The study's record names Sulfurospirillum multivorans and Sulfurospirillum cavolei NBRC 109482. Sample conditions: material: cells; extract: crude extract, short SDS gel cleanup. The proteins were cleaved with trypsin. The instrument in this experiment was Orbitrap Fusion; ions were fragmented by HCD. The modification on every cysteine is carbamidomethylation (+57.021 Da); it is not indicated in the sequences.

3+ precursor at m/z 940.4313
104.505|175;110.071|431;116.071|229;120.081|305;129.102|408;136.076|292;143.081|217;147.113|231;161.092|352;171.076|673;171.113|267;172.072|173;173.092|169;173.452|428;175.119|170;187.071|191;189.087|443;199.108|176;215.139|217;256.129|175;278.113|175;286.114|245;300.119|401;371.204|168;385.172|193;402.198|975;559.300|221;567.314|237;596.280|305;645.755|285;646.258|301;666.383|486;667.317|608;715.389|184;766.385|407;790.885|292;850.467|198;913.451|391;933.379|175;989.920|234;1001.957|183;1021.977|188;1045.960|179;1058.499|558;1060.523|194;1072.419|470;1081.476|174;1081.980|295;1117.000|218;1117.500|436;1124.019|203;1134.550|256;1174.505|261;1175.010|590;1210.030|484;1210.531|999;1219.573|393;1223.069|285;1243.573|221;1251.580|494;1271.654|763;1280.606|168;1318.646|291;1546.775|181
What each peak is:
402.198 → y(4)
596.280 → y(6)
667.317 → y(7)
766.385 → y(8)
913.451 → y(9)
1060.523 → y(10)
1280.606 → y(12)
1001.957 → y(18)++
1058.499 → y(19)++
1124.019 → y(20)++
1223.069 → y(22)++
1251.580 → y(23)++
189.087 → b(2)
1174.505 → b(11)
187.071 → y(2)-NH3
385.172 → y(4)-NH3
171.076 → b(2)-H2O
300.119 → b(3)-H2O
161.092 → a(2)
171.113 → int. VA
173.092 → int. TA
199.108 → int. PT
256.129 → int. GPT
110.071 → H immonium
120.081 → F immonium
136.076 → Y immonium
Suggested sequence: STEGPTMLQDNHIDGYFFVAGHPTAN
Confidence in the match: 99%
Mods: none
Elemental formula: C124H179N33O41S
Mass error: +2.3 ppm
Explained intensity: 44%
Bond coverage: 14 of 25
Precursor neutral mass: 2818.272 Da
Specificity: one end was not made by the enzyme